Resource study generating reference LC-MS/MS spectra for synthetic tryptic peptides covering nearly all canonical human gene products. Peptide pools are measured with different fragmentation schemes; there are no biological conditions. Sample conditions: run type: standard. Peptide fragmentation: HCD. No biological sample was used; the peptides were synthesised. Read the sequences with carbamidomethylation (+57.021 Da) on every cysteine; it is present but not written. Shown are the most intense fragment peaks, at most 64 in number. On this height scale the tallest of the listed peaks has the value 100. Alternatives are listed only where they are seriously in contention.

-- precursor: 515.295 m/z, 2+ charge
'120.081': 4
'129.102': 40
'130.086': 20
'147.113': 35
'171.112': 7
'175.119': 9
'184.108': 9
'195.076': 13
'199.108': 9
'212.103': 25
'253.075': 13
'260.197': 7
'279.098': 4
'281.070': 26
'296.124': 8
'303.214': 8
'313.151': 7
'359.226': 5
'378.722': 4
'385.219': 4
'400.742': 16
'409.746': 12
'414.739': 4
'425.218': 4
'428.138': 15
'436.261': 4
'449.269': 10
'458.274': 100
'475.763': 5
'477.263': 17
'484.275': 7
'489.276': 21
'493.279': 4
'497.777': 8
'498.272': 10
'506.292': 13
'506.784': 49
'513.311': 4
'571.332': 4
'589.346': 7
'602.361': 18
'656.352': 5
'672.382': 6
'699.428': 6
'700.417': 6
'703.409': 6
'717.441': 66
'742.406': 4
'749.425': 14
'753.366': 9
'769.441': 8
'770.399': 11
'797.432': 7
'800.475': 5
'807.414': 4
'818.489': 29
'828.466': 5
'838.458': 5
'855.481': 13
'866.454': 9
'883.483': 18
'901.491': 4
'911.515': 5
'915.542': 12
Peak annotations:
147.113 y1
260.197 y2
717.441 y6
359.226 y6²⁺
818.489 y7
409.746 y7²⁺
915.542 y8
458.274 y8²⁺
212.103 b2
313.151 b3
770.399 b7
883.483 b8
129.102 y1-H2O
130.086 y1-NH3
700.417 y6-NH3
800.475 y7-H2O
400.742 y7-H2O²⁺
449.269 y8-H2O²⁺
195.076 b2-NH3
296.124 b3-NH3
753.366 b7-NH3
866.454 b8-NH3
184.108 a2
855.481 a8
506.292 prec-H2O²⁺
506.784 prec-NH3²⁺
171.112 int PT-CO
199.108 int PT
571.332 int PRGFL
656.352 int PTPRGF
120.081 F immonium
Proposed sequence: NPTPRGFLK
Probability correct: 98%
Modifications: none | Molecular formula: C47H76N14O12 | Share of listed intensity explained: 68% | Cleavages seen: 5 of 8 | Measured neutral mass: 1028.575 Da | Order taken from the database: P4-F7